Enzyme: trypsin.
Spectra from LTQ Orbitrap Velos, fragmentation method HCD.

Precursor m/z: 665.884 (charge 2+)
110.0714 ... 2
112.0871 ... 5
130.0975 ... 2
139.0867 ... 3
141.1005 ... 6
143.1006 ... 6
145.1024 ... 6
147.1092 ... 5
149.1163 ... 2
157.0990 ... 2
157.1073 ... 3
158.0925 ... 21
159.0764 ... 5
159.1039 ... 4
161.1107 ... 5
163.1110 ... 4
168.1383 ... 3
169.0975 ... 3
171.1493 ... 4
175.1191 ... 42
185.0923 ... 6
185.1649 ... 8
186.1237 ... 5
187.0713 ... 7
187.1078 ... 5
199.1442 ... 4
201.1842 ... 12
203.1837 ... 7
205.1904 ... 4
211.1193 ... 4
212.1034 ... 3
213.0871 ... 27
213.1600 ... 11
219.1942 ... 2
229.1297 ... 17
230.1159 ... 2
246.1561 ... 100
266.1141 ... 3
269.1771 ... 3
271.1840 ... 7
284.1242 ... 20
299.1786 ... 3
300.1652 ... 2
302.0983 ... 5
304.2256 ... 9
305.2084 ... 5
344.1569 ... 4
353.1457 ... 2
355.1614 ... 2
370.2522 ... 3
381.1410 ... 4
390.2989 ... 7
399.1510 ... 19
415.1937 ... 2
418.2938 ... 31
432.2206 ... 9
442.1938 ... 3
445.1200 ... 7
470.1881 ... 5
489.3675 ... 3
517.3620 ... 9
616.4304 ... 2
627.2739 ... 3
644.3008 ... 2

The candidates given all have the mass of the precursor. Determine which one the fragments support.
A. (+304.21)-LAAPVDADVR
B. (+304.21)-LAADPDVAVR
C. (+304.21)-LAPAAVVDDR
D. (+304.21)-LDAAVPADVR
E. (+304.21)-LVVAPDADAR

Select E ((+304.21)-LVVAPDADAR).

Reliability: secure, 99%
Annotated peaks: 112.0871 [imm. R-NH3], 141.1005 [int AP-CO], 157.1073 [y1-H2O], 158.0925 [y1-NH3], 159.0764 [int DA-CO], 169.0975 [int AP], 171.1493 [int VV-CO], 175.1191 [y1], 185.0923 [int PD-CO], 187.0713 [int DA], 199.1442 [int VV], 213.0871 [int PD], 229.1297 [y2-NH3], 246.1561 [y2], 284.1242 [int APD], 302.0983 [int DAD], 305.2084 [intact tag], 344.1569 [y3-NH3], 355.1614 [int APDA], 390.2989 [a1], 399.1510 [int PDAD], 415.1937 [y4-NH3], 418.2938 [b1], 432.2206 [y4], 470.1881 [int PDADA], 489.3675 [a2], 517.3620 [b2], 616.4304 [b3], 627.2739 [y6-NH3], 644.3008 [y6]